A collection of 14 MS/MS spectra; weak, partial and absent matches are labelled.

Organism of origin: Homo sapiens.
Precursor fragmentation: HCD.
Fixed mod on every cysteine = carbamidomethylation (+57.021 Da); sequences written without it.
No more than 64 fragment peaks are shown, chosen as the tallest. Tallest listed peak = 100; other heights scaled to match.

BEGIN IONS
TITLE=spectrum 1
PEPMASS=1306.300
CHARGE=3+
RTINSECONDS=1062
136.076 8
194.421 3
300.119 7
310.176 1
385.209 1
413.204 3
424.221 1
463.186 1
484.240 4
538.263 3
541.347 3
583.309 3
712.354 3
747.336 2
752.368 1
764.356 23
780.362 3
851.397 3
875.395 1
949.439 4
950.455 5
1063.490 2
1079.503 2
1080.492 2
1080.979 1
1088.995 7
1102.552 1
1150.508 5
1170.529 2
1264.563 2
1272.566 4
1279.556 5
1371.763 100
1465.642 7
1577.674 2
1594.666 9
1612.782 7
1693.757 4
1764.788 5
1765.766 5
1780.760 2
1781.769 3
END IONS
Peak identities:
310.18 → y2
424.22 → y3
538.26 → y4
764.36 → y6
949.44 → y8
1063.49 → y9
1150.51 → y10
1279.56 → y11
1465.64 → y12
1594.67 → y13
1693.76 → y14
1764.79 → y15
1089.00 → y19^2
1170.53 → y20^2
1272.57 → y22^2
747.34 → y6-NH3
875.40 → y7-NH3
1577.67 → y13-NH3
1080.49 → y19-NH3^2
300.12 → int PSD
413.20 → int PSDI
463.19 → int YPSD
484.24 → int PSDIA
583.31 → int PSDIAV
136.08 → immonium Y
Ranked matches:
1. TKNQVSLTCLVKGFYPSDIAVEWESNGQPENNYK picked at isotope +1 | 0.80
2. TKN(+0.98)QVSLTCLVKGFYPSDIAVEWESNGQPENNYK | 0.05
Deamidation and a 13C precursor both add about 1 Da.

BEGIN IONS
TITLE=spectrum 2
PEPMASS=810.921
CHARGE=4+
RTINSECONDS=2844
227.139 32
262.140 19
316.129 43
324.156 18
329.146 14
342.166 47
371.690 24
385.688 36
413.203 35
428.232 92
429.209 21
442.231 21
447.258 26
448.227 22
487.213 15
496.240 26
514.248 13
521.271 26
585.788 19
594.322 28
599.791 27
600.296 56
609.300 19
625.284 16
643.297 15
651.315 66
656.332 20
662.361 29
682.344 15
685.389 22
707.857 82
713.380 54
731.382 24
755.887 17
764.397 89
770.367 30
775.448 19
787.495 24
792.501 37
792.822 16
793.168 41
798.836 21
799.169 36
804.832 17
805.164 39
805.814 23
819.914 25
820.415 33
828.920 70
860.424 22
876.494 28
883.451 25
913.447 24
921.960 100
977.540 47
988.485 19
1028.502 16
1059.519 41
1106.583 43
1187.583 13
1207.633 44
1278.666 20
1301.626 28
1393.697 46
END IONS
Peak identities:
262.14 → y2
447.26 → y4
594.32 → y5
731.38 → y6
860.42 → y7
988.49 → y8
1059.52 → y9
1187.58 → y10
1301.63 → y11
651.32 → y11^2
707.86 → y12^2
764.40 → y13^2
828.92 → y14^2
921.96 → y15^2
713.38 → y6-H2O
755.89 → y13-NH3^2
819.91 → y14-H2O^2
820.42 → y14-NH3^2
913.45 → y15-NH3^2
329.15 → int AQE
Ranked matches:
1. (+42.01)-VVARSMGGKEDLIWELLNQAQEHFGKDK | 0.90
Mods: acetylation on the N-terminus; Matched intensity: 38%; Protein's organism: Homo sapiens

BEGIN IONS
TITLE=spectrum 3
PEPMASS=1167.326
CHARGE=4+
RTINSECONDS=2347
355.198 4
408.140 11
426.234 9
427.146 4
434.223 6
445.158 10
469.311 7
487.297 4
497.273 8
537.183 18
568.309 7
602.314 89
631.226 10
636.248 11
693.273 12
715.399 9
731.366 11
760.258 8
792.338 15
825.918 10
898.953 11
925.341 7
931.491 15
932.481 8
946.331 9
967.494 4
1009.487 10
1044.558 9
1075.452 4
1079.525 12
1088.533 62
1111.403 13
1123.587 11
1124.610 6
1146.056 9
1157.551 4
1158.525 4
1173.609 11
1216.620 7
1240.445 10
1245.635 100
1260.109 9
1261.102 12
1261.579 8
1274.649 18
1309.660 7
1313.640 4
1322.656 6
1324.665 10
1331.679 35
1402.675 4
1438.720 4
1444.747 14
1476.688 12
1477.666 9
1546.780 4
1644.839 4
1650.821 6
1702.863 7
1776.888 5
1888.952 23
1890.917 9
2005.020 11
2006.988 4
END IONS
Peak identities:
487.30 → y4
602.31 → y5
731.37 → y6
931.49 → y8
1044.56 → y9
1173.61 → y10
1274.65 → y11
1331.68 → y12
1444.75 → y13
1088.53 → y19^2
568.31 → b10^2
1079.53 → y19-H2O^2
Ranked matches:
1. VTGSLETKYRWTEYGLTFTEKWNTDNTLGTEITVEDQLAR | 0.90
Mods: none; Matched intensity: 35%; Protein's organism: Homo sapiens

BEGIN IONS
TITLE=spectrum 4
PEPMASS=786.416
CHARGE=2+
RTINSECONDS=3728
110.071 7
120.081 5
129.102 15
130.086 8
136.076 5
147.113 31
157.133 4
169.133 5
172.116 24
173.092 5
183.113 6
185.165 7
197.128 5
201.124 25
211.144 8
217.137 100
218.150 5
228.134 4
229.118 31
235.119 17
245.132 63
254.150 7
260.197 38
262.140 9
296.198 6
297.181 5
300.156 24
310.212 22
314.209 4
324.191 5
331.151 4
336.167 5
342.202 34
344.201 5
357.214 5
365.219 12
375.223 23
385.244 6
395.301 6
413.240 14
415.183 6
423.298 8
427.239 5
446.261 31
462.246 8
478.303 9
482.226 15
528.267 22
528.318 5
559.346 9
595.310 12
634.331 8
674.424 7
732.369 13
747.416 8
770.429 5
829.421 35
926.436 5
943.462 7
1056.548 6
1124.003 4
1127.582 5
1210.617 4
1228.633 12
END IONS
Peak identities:
147.11 → y1
262.14 → y2
482.23 → y4
595.31 → y5
732.37 → y6
829.42 → y7
943.46 → y8
1056.55 → y9
1127.58 → y10
1228.63 → y11
245.13 → b2
344.20 → b3
129.10 → y1-H2O
130.09 → y1-NH3
926.44 → y8-NH3
1210.62 → y11-H2O
427.24 → b4-H2O
217.14 → a2
173.09 → int TA
183.11 → int VT-H2O
201.12 → int VT
228.13 → int LN
235.12 → int PH
296.20 → int LVT-H2O
314.21 → int LVT
385.24 → int LVTA
462.25 → int LNPH
110.07 → immonium H
136.08 → immonium Y
Ranked matches:
1. MLVTALNPHIGYDK | 0.99
Mods: none; Matched intensity: 52%; Protein's organism: Homo sapiens

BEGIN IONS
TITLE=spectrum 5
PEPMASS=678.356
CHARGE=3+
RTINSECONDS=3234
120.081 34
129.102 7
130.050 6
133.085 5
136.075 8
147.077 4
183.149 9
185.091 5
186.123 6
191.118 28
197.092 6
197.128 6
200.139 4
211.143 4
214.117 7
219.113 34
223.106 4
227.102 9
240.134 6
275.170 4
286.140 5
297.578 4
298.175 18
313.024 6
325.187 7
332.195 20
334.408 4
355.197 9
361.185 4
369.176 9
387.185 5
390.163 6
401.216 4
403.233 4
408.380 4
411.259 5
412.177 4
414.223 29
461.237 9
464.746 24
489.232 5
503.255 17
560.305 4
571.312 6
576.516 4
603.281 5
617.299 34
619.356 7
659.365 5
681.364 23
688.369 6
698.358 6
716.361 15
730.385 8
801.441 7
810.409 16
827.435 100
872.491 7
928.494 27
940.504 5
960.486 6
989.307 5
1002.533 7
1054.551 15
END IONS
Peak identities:
147.08 → y1
275.17 → y2
503.26 → y5
617.30 → y6
730.39 → y7
827.44 → y8
414.22 → y8^2
940.50 → y9
1054.55 → y10
219.11 → b2
332.20 → b3
403.23 → b4
716.36 → b7
130.05 → y1-NH3
810.41 → y8-NH3
698.36 → b7-H2O
960.49 → b9-H2O
191.12 → a2
688.37 → a7
183.15 → int LP-CO
185.09 → int SP
186.12 → int GK
211.14 → int LP
214.12 → int VN
227.10 → int PE
325.19 → int NLP
390.16 → int PEY
489.23 → int PEYV
120.08 → immonium F
136.08 → immonium Y
Ranked matches:
1. AFLASPEYVNLPINGNGKQ picked at isotope +1 | 0.90
Mods: none; Matched intensity: 64%; Protein's organism: Homo sapiens

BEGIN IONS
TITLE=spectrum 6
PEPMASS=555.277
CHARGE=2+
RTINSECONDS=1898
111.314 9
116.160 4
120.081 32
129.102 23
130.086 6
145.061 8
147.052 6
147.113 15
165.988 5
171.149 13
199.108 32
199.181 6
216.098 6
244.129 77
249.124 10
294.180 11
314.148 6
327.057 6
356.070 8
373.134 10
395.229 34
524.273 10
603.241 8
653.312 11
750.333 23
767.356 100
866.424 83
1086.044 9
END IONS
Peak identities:
147.11 → y1
294.18 → y2
395.23 → y3
524.27 → y4
653.31 → y5
767.36 → y6
866.42 → y7
145.06 → b2
244.13 → b3
129.10 → y1-H2O
130.09 → y1-NH3
750.33 → y6-NH3
249.12 → int TF
373.13 → int NEE
120.08 → immonium F
Ranked matches:
1. SGVVNEETFK | 0.99
Mods: none; Matched intensity: 79%; Protein's organism: Homo sapiens

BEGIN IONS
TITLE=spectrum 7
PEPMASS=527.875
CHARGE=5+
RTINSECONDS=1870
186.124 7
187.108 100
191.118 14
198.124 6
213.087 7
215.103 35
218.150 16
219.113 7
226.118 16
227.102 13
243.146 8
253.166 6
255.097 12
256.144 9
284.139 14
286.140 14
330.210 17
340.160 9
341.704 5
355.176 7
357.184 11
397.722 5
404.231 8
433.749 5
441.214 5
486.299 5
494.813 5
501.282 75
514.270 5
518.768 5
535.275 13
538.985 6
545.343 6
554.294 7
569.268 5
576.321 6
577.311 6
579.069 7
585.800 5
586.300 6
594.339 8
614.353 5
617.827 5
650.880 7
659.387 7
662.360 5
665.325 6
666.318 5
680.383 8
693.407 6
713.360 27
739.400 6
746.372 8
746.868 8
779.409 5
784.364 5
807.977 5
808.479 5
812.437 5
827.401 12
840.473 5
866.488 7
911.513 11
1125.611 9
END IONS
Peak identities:
218.15 → y2
404.23 → y3
501.28 → y4
713.36 → y6
357.18 → y6^2
827.40 → y7
535.28 → y10^2
585.80 → y11^2
215.10 → b2
286.14 → b3
1125.61 → b10
746.37 → y14-H2O^2
746.87 → y14-NH3^2
514.27 → b5-H2O
187.11 → a2
186.12 → int GK
191.12 → int AF-CO
198.12 → int PQ-CO
213.09 → int PD
219.11 → int AF
226.12 → int PQ
243.15 → int KN
256.14 → int PW-CO
284.14 → int PW
340.16 → int PQN
355.18 → int PWA
586.30 → y11^2 M+1
Ranked matches:
1. DVAFVKHQTVPQNTGGKNPDPWAK picked at isotope +1 | 0.90
Mods: none; Matched intensity: 65%; Protein's organism: Homo sapiens

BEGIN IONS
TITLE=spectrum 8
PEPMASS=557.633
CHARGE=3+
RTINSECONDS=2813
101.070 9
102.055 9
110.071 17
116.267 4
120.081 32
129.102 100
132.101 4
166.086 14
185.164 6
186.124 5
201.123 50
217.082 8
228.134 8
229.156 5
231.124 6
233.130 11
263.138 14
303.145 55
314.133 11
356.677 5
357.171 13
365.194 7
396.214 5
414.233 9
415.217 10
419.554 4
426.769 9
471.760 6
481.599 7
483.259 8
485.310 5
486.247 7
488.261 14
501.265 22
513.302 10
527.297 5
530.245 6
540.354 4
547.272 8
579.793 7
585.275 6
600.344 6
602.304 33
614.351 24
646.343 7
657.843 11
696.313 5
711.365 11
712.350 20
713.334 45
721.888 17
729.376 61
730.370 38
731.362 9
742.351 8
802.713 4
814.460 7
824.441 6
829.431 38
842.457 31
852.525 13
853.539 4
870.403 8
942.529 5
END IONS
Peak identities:
166.09 → y1
303.15 → y2
488.26 → y4
602.30 → y5
730.37 → y6
829.43 → y7
415.22 → y7^2
471.76 → y8^2
579.79 → y10^2
657.84 → y12^2
721.89 → y13^2
481.60 → y13^3
414.23 → b4
513.30 → b5
729.38 → b7
365.19 → b7^2
842.46 → b8
585.28 → y5-NH3
713.33 → y6-NH3
357.17 → y6-NH3^2
711.37 → b7-H2O
712.35 → b7-NH3
356.68 → b7-NH3^2
824.44 → b8-H2O
201.12 → a2
485.31 → a5
814.46 → a8
186.12 → int KG
217.08 → int SE
228.13 → int VQ
101.07 → immonium Q
102.06 → immonium E
110.07 → immonium H
120.08 → immonium F
Ranked matches:
1. DIKGVSEIVQNGKHF | 0.99
Mods: none; Matched intensity: 65%; Protein's organism: Homo sapiens

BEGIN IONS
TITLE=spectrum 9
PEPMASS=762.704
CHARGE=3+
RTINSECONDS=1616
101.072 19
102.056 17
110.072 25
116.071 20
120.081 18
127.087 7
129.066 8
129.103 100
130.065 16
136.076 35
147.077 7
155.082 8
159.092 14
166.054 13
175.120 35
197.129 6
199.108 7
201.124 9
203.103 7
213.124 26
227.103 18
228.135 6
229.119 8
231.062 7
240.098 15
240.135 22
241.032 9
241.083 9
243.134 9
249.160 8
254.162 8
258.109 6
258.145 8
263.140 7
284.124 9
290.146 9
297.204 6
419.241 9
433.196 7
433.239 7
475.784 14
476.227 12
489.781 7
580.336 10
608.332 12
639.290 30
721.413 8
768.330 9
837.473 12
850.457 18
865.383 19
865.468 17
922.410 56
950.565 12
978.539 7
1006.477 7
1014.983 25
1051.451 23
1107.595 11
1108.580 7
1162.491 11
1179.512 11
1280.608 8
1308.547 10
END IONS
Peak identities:
175.12 → y1
290.15 → y2
476.23 → y3
639.29 → y4
768.33 → y5
865.38 → y6
433.20 → y6^2
922.41 → y7
1051.45 → y8
1179.51 → y9
1308.55 → y10
1014.98 → y16^2
258.15 → b2
865.47 → b7
433.24 → b7^2
489.78 → b8^2
1107.60 → b9
1162.49 → y9-NH3
1006.48 → y16-NH3^2
240.14 → b2-H2O
837.47 → a7
127.09 → int GP-CO
155.08 → int GP
199.11 → int EP-CO
227.10 → int EP
240.10 → int EQ-H2O
243.13 → int IE
254.16 → int PR
258.11 → int EQ
284.12 → int EGP
608.33 → int PRAPW
721.41 → int PRAPWI
101.07 → immonium Q
102.06 → immonium E
136.08 → immonium Y
159.09 → immonium W
Ranked matches:
1. KEPRAPWIEQEGPEYWDR | 0.99
Mods: none; Matched intensity: 57%

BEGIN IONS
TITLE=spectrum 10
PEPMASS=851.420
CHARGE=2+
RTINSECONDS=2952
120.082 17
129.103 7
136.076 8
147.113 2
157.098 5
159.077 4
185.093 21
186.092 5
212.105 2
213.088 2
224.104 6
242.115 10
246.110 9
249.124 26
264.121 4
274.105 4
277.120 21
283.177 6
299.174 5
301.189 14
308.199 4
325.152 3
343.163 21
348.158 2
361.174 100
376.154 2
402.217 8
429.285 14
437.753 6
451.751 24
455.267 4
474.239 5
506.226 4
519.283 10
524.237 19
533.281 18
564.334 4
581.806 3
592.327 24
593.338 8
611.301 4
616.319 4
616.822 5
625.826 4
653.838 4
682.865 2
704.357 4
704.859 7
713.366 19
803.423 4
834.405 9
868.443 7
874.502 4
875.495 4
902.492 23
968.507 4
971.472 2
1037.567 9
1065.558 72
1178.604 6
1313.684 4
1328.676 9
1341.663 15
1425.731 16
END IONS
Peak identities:
264.12 → y3
361.17 → y4
524.24 → y5
834.41 → y8
971.47 → y9
616.32 → y11^2
1328.68 → y12
1425.73 → y13
713.37 → y13^2
277.12 → b2
868.44 → b7
1178.60 → b10
1341.66 → b11
159.08 → y2-H2O
246.11 → y3-H2O
343.16 → y4-H2O
506.23 → y5-H2O
704.36 → y13-H2O^2
704.86 → y13-NH3^2
474.24 → b8-H2O^2
249.12 → a2
1313.68 → a11
157.10 → int PS-CO
185.09 → int PS
212.11 → int PN
224.10 → int PSG-H2O
242.12 → int PSG
308.20 → int PPL
348.16 → int YPS
455.27 → int PPLF
592.33 → int PPLFH
120.08 → immonium F
136.08 → immonium Y
616.82 → y11^2 M+1
Ranked matches:
1. FEPPLFHPNVYPSGT | 0.99
Mods: none; Matched intensity: 60%; Protein's organism: Homo sapiens

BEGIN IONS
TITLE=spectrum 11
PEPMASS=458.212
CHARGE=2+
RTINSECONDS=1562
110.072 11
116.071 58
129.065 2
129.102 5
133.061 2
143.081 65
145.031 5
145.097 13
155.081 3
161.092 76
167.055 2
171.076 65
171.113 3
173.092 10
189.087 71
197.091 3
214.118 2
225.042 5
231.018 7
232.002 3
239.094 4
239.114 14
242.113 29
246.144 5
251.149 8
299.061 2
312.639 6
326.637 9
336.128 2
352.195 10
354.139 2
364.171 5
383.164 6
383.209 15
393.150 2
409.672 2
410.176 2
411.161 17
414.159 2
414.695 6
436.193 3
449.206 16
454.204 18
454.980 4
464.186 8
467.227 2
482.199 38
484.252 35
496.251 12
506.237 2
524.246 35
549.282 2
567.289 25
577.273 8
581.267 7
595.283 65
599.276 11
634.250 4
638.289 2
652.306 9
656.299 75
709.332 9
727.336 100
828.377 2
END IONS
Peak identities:
133.06 → y2
246.14 → y3
484.25 → y5
599.28 → y6
656.30 → y7
727.34 → y8
364.17 → y8^2
828.38 → y9
414.70 → y9^2
189.09 → b2
581.27 → y6-H2O
638.29 → y7-H2O
709.33 → y8-H2O
171.08 → b2-H2O
242.11 → b3-H2O
414.16 → b5-H2O
326.64 → b7-H2O^2
161.09 → a2
449.21 → parent-H2O^2
129.07 → int AG
145.10 → int TA-CO
155.08 → int TA-H2O
171.11 → int LG
173.09 → int TA
239.11 → int TH
251.15 → int HL
336.13 → int DTH-H2O
352.20 → int THL
354.14 → int DTH
411.16 → int GDTH
467.23 → int DTHL
110.07 → immonium H
Ranked matches:
1. STAGDTHLGG | 0.99
Mods: none; Matched intensity: 60%

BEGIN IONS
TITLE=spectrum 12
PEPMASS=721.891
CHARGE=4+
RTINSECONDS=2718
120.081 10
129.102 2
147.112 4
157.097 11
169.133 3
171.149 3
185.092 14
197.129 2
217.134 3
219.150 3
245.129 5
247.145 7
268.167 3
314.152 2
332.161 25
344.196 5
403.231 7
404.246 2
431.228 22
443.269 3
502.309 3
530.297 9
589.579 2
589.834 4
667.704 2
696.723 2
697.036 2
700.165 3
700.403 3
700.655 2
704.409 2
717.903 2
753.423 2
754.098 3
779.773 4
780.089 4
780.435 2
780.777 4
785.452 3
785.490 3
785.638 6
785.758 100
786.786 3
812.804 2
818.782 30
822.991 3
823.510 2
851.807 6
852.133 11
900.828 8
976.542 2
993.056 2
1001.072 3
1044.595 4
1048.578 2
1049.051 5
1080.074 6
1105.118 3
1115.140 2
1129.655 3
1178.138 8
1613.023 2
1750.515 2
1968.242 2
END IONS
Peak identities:
147.11 → y1
404.25 → y4
1080.07 → y21^2
1178.14 → y23^2
785.76 → y23^3
818.78 → y24^3
851.81 → y25^3
900.83 → y26^3
185.09 → b2
332.16 → b3
431.23 → b4
530.30 → b5
129.10 → y1-H2O
700.40 → y13-H2O^2
314.15 → b3-H2O
157.10 → a2
403.23 → a4
169.13 → int VP-CO
197.13 → int VP
217.13 → int PF-CO
219.15 → int FV-CO
245.13 → int PF
247.15 → int FV
268.17 → int PVA
344.20 → int PFV
443.27 → int PFVV
120.08 → immonium F
Ranked matches:
1. SPFVVPVASPSGDARRLTVSSLQESGLK | 0.90
Mods: none; Matched intensity: 73%; Protein's organism: Homo sapiens

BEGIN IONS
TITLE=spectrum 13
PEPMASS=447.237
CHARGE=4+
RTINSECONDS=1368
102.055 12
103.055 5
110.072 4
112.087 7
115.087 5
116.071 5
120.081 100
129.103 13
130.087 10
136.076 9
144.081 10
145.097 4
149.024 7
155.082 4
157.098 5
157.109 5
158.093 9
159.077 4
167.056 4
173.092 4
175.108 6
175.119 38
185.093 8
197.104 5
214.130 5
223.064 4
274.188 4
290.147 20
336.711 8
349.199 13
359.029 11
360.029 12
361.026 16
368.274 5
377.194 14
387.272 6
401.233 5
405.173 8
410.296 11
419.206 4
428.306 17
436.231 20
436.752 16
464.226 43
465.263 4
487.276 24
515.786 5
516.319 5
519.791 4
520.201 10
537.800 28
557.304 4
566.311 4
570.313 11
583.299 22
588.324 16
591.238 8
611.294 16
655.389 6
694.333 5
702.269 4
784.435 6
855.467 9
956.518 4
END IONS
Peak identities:
175.12 → y1
274.19 → y2
387.27 → y3
516.32 → y4
336.71 → y5^2
401.23 → y6^2
436.75 → y7^2
487.28 → y8^2
537.80 → y9^2
588.32 → y10^2
214.13 → b2
377.19 → b3
464.23 → b4
611.29 → b5
157.11 → y1-H2O
158.09 → y1-NH3
655.39 → y5-NH3
784.44 → y6-NH3
855.47 → y7-NH3
956.52 → y8-NH3
197.10 → b2-NH3
694.33 → b6-H2O
349.20 → a3
436.23 → a4
583.30 → a5
145.10 → int TA-CO
155.08 → int TA-H2O
173.09 → int TA
102.06 → immonium E
112.09 → immonium R-NH3
120.08 → immonium F
136.08 → immonium Y
Ranked matches:
1. RGYSFTTTAEREIVR | 0.99
Mods: none; Matched intensity: 65%

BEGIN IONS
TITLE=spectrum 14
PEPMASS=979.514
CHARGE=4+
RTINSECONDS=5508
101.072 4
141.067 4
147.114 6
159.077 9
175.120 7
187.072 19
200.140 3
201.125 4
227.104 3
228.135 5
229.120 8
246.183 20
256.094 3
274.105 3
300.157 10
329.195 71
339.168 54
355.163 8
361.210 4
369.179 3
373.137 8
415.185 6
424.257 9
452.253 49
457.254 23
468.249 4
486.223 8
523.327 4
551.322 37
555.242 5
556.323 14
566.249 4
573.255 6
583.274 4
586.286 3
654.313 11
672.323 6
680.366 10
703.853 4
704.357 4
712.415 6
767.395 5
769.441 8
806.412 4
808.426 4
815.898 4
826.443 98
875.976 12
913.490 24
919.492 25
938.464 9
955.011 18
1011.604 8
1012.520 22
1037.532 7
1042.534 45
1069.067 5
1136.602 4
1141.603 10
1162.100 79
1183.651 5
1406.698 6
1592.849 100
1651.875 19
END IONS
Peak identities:
147.11 → y1
246.18 → y2
361.21 → y3
1011.60 → y9
1183.65 → y11
1651.88 → y15
826.44 → y15^2
875.98 → y16^2
919.49 → y17^2
955.01 → y18^2
1012.52 → y19^2
1069.07 → y20^2
1162.10 → y22^2
141.07 → int AS-H2O
159.08 → int AS
187.07 → int GE
200.14 → int LN-CO
201.13 → int DL-CO
227.10 → int PE
228.14 → int LN
229.12 → int DL
256.09 → int DAS-H2O
274.11 → int DAS
300.16 → int GEI
415.19 → int GEID
654.31 → int PDVDLN
101.07 → immonium Q
Ranked matches:
1. (+43.01)-MPDVDLNLKGPKLKGEIDASVPELEGDLRGPQVDVK | 0.90
Mods: carbamylation on the N-terminus; Matched intensity: 41%; Protein's organism: Homo sapiens